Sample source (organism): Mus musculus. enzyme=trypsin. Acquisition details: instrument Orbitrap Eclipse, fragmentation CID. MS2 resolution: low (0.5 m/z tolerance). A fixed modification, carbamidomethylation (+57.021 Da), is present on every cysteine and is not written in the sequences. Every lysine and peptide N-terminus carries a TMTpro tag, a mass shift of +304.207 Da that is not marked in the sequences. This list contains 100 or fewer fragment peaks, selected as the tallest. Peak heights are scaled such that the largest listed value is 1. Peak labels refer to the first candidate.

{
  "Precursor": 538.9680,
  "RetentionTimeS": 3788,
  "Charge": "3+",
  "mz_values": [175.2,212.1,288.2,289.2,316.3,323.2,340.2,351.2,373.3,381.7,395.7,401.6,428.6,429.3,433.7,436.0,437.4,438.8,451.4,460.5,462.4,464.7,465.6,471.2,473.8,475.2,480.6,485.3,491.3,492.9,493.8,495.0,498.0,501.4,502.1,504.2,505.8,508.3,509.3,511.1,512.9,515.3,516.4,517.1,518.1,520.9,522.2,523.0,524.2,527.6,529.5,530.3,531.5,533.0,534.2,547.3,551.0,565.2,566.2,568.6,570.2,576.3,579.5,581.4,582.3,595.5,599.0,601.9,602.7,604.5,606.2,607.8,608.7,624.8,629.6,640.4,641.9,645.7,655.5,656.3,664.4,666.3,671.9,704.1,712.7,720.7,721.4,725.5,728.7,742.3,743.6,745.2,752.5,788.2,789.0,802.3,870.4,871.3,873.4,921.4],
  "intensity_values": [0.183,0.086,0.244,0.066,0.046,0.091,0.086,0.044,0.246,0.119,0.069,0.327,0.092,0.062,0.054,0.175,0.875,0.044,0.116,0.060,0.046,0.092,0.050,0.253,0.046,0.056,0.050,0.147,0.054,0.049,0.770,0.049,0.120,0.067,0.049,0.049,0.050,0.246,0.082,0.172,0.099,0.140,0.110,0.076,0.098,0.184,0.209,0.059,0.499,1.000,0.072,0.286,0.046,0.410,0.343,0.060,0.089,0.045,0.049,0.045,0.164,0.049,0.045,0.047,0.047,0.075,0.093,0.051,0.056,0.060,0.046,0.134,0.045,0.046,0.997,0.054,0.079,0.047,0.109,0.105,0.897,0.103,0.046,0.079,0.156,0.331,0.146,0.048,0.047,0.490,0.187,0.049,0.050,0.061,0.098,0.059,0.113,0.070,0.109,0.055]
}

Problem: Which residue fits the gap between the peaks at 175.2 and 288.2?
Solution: It works out to 113.0, which fits leucine or isoleucine (L/I) (residue mass 113.1).

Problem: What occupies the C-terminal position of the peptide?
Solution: It is arginine (R).

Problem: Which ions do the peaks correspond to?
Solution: 175.2 is y1, 288.2 is y2, 401.6 is y3, 515.3 is y4, 629.6 is y5, 742.3 is y6, 870.4 is y7, 436.0 is y7^2, 492.9 is y8^2, 873.4 is b5, 437.4 is b5^2, 493.8 is b6^2, 551.0 is b7^2, 607.8 is b8^2, 664.4 is b9^2, 720.7 is b10^2, 655.5 is b9-H2O^2, 599.0 is y10^2 or b8-H2O^2, 533.0 is precursor-H2O^3, 871.3 is y7+i

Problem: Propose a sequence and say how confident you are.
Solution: NDPNQLNNLIR
Est. probability: 0.99
Next best: n/a

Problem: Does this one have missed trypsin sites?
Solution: The peptide contains none.

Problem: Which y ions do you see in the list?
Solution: y1, y2, y3, y4, y5, y6, y7 and y8.

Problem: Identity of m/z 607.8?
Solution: The signal at m/z 607.8 corresponds to b8^2, namely the first 8 residues (NDPNQLNN), charge 2+.

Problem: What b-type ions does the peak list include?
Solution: b5, b6, b7, b8, b9 and b10.